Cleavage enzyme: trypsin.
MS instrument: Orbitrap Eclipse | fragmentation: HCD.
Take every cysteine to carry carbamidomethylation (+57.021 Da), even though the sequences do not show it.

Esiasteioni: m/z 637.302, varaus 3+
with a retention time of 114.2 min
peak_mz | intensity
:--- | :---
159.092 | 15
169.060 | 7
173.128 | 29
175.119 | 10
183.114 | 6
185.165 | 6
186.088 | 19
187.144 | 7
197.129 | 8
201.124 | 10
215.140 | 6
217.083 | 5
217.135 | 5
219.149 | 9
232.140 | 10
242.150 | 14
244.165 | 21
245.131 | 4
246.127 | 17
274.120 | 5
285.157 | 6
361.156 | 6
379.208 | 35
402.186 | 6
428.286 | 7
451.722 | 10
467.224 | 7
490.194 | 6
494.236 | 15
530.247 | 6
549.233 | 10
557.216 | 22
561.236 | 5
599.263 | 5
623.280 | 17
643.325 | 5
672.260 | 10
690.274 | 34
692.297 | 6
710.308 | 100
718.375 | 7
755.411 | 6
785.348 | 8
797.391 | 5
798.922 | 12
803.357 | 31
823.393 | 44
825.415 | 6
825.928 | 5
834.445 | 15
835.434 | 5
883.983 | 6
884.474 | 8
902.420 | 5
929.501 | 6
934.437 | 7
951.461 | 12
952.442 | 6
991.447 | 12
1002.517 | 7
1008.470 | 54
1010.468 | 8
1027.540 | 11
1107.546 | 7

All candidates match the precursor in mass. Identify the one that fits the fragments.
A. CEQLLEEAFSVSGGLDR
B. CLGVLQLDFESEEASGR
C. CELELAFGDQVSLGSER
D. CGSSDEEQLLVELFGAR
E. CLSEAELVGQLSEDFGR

Option E, CLSEAELVGQLSEDFGR.

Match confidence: near certain
Fragment ions:
175.12	y1
232.14	y2
379.21	y3
494.24	y4
623.28	y5
710.31	y6
823.39	y7
951.46	y8
1008.47	y9
1107.55	y10
274.12	b2
361.16	b3
490.19	b4
561.24	b5
690.27	b6
803.36	b7
902.42	b8
692.30	y6-H2O
934.44	y8-NH3
467.22	y8-H2O^2+
991.45	y9-NH3
672.26	b6-H2O
785.35	b7-H2O
246.13	a2
173.13	internal LS-CO
183.11	internal LS-H2O
186.09	internal GQ
201.12	internal LS
217.08	internal SE
242.15	internal QL
285.16	internal VGQ